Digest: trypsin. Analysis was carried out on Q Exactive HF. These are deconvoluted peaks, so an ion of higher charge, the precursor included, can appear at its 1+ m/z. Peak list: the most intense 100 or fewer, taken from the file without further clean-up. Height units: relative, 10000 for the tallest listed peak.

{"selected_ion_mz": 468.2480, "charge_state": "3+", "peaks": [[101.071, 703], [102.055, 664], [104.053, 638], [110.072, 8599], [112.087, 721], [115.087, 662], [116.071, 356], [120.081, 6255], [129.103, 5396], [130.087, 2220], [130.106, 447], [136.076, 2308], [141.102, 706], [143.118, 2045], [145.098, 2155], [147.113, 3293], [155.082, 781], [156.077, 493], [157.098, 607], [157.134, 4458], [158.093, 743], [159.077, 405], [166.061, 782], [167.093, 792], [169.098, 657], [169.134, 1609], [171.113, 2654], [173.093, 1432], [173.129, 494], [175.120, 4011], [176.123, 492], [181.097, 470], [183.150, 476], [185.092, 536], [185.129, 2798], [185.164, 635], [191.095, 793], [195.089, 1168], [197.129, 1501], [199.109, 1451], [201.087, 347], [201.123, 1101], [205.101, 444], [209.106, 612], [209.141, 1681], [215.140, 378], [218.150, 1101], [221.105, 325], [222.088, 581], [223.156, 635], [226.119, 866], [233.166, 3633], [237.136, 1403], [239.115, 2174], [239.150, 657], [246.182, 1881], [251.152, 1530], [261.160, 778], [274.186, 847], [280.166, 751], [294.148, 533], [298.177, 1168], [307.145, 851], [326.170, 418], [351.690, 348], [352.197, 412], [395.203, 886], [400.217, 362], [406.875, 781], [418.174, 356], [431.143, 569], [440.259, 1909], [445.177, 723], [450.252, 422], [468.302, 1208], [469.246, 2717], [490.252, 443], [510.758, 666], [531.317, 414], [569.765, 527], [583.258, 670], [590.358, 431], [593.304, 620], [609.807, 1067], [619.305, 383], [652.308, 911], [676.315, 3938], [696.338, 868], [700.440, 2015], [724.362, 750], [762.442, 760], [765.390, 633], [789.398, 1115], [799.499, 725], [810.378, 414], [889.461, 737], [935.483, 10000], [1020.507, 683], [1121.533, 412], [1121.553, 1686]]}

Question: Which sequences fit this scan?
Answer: LAPTMDDKAELAK
Est. probability: 0.99

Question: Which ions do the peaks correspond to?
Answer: 102.055: imm. E | 104.053: imm. M | 129.103: y1-H2O | 130.087: y1-NH3 | 130.106: y1-H2O isotope | 147.113: y1 | 157.134: a2 | 185.129: b2 | 201.123: y2-NH3 | 218.150: y2 | 406.875: y11^3 | 510.758: y9^2 | 531.317: y5 | 593.304: b11^2 | 609.807: y11^2 | 889.461: y8 | 1020.507: y9 | 1121.553: y10